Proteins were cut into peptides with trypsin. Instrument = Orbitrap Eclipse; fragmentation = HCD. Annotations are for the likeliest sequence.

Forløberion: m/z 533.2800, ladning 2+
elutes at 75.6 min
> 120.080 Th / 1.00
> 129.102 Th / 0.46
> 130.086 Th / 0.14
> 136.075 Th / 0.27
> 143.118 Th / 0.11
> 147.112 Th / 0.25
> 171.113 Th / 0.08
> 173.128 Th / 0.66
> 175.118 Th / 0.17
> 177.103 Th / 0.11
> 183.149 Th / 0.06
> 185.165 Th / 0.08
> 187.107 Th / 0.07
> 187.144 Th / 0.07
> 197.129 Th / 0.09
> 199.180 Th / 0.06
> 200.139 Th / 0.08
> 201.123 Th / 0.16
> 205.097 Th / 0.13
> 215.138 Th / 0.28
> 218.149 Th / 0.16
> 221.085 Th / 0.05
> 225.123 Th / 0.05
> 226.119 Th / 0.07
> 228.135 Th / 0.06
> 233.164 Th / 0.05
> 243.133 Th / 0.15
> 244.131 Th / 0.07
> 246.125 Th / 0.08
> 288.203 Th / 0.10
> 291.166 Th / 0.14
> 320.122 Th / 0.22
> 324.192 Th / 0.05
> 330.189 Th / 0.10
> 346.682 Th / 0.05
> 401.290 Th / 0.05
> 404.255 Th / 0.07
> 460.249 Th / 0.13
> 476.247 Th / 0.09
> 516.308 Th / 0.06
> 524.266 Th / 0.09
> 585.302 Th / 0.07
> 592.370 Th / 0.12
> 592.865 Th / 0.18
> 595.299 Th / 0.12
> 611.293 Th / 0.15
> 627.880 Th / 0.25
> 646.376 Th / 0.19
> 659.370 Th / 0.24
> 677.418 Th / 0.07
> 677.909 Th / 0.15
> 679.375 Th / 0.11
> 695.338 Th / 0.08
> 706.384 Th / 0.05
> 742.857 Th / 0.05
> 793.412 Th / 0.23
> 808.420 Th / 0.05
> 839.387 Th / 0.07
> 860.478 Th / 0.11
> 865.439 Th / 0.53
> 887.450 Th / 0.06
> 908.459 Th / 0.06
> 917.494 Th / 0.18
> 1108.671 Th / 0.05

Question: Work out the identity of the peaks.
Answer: {"y1+ +R": 175.118, "y2+ +L": 288.203, "y3+ +I": 401.290, "y4+ +D": 516.308, "y5+ +Y": 679.375, "y6+ +E": 808.420, "y7+ +G": 865.439, "b2+ +SI": 201.123, "a2+": 173.128, "Imm-Y": 136.075}

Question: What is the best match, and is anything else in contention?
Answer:
#1 SIGEYDILR - almost certain
Likely co-fragmented peptide: FGDVLEISGK, charge 2, m/z 532.78; its peaks: y1+ 147.112, b2+ 205.097, y3+ 291.166, b3+ 320.122, y6+ 646.376, y9+ 917.494